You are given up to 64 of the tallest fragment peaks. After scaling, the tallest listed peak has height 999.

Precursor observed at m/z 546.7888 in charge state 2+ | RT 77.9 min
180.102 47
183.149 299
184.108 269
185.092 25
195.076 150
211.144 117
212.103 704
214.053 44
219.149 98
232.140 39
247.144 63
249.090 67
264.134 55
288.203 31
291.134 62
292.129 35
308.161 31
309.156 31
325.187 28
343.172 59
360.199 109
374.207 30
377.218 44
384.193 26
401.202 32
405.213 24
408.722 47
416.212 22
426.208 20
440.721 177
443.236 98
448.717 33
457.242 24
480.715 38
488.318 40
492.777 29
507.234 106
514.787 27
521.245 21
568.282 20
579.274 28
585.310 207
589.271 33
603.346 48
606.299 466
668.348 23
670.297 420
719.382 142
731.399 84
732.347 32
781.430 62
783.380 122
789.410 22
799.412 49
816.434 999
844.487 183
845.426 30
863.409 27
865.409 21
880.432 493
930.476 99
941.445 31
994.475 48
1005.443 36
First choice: TM[Oxidation]LQDTVLR (prob. 0.75); alternatively FVLM[Oxidation]PQNAR as its M+1 isotope (prob. 0.05); alternatively anything else (prob. 0.20)
Interpreted peaks (first sequence):
185.092,b_2-CH4SO
249.090,b_2
288.203,y_2
488.318,y_4
514.787,precursor-CH4SO++
603.346,y_5
731.399,y_6
844.487,y_7

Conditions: The sample was obtained from Chlorobaculum tepidum TLS. Sample details: material: whole cell lysate; time: 40 hours post incubation. Enzyme: trypsin. The fragments were produced by HCD.